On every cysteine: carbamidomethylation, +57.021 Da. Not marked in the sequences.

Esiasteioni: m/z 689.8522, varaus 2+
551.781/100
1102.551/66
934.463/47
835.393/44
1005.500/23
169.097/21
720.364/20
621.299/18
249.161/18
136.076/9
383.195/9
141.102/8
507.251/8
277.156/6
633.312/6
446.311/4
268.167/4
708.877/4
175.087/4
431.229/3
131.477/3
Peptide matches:
#1 LYPAVDVNGSSTR: confident, 99%
Intensity explained: 96% | Bond coverage: 8 of 12 | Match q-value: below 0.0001 | From protein: Transcription termination factor Rho (rho, A0A0D8FWA6) | Position in protein: 524-536 | Organism: Ferrimicrobium acidiphilum
Assignments: y11^2 at 551.781; y11 at 1102.551; y9 at 934.463; y8 at 835.393; y10 at 1005.500; PA internal at 169.097; y7 at 720.364; y6 at 621.299; a2 at 249.161; immonium Y at 136.076; PAVD internal at 383.195; PA-CO internal at 141.102; y5 at 507.251; b2 at 277.156; y12^2 at 633.312; PAV internal at 268.167; YPAV internal at 431.229

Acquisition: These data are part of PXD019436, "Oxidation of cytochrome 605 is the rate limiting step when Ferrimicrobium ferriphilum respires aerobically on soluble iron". Species: Ferrimicrobium acidiphilum DSM 19497. Recorded for this sample: strain: DSM 19497; material: cells. The protease used was trypsin. Recorded with HCD fragmentation (instrument: Orbitrap Fusion).